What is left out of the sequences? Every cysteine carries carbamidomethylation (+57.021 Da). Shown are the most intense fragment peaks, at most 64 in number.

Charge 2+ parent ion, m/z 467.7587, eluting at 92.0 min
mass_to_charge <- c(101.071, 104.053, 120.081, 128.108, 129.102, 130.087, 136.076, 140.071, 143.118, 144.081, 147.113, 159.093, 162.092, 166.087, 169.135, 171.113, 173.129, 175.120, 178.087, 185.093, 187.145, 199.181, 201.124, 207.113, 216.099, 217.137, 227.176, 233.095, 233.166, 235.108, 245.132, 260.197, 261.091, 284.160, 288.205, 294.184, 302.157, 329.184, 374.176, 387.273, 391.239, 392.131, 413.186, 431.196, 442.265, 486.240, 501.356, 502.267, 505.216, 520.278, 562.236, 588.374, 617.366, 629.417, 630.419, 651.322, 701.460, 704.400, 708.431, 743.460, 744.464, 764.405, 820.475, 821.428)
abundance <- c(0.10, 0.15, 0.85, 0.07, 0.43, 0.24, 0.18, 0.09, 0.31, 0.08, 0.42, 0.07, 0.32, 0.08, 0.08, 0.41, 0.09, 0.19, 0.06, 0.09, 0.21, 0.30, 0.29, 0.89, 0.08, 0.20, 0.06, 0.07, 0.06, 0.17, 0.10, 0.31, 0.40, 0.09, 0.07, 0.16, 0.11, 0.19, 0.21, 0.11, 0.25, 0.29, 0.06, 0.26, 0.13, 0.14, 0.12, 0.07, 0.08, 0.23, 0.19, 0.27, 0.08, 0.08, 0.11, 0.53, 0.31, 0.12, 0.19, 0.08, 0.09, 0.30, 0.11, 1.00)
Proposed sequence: LGLMEMIK
P(correct): 99%
Mods: none
Molecular formula: C41H75N9O11S2
Precursor error: +0.1 ppm
Share of listed intensity explained: 41%
Bonds covered: 7 of 7
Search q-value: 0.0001
Observed mass: 933.503 Da
Assignments: imm. M (104.05), y1-H2O (129.10), y1-NH3 (130.09), a2 (143.12), y1 (147.11), b2 (171.11), y2 (260.20), int LME (374.18), y3 (391.24), int MEM (392.13), int GLME (431.20), y4-H2O (502.27), int LMEM (505.22), y4 (520.28), y5 (651.32), y6 (764.41), y7 (821.43)

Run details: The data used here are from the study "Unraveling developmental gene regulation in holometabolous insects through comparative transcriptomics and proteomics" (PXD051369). Sampled organism(s): Bombyx mori. Conditions of this sample: material: whole animal; time: pupa, day 3 post-pupation; stage: pupa. Digestion was done with trypsin. Setup: Orbitrap Exploris 480, HCD.